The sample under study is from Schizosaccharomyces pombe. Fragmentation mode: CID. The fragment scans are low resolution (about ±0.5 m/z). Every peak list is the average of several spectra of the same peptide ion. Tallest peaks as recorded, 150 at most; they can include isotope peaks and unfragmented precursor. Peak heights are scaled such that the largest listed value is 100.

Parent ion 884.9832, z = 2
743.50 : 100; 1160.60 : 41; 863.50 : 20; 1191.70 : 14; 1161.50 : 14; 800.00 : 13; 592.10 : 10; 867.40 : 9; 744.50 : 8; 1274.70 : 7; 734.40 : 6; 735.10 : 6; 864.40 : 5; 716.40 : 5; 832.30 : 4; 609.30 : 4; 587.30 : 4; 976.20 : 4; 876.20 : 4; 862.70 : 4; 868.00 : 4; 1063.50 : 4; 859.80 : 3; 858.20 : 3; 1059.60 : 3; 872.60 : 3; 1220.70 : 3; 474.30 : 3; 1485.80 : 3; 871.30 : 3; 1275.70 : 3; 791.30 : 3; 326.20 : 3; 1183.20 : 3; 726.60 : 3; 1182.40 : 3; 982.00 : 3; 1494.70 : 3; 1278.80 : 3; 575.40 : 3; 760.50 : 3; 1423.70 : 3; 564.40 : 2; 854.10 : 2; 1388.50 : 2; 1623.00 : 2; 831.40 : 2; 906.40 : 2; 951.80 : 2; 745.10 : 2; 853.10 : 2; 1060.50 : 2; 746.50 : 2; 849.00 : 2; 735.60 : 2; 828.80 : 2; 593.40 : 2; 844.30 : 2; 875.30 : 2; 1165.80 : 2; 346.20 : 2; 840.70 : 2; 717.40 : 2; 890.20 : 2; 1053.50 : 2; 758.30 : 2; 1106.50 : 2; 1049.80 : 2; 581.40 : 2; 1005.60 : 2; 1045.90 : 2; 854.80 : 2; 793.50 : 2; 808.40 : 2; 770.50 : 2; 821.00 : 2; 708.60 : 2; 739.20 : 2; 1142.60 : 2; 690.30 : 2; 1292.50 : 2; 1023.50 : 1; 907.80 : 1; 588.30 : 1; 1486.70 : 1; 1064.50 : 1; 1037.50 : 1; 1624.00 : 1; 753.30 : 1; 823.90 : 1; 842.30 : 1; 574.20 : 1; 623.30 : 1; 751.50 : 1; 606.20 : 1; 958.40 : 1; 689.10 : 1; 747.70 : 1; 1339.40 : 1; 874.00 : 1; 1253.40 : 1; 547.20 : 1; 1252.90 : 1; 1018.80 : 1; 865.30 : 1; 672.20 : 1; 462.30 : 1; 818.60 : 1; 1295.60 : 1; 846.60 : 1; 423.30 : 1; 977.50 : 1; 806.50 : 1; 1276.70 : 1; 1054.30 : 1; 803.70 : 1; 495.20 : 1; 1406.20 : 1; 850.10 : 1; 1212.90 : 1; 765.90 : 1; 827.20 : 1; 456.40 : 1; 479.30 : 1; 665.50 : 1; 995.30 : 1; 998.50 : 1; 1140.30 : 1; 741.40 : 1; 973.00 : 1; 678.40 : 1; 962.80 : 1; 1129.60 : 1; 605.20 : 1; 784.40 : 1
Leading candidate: LGLPNNPSIFELQAQK
Probability: 99%
Molecular formula: C80H129N21O24 | Calculated monoisotopic mass: 1767.9519 Da | Matched intensity: 49% | Bonds covered: 11 of 15 | Stretches of unproven order: L1-G2, P4-N5, S8-I9, Q15-K16
Fragment annotation: 474.30 y4, 587.30 y5, 716.40 y6, 863.50 y7, 1063.50 y9, 1160.60 y10, 1274.70 y11, 1485.80 y13, 743.50 y13^2+, 800.00 y14^2+, 609.30 b6, 906.40 b9, 1423.70 b13, 1494.70 b14, 588.30 y5 isotope, 717.40 y6 isotope, 864.40 y7 isotope, 1064.50 y9 isotope, 1161.50 y10 isotope, 1275.70 y11 isotope, 1486.70 y13 isotope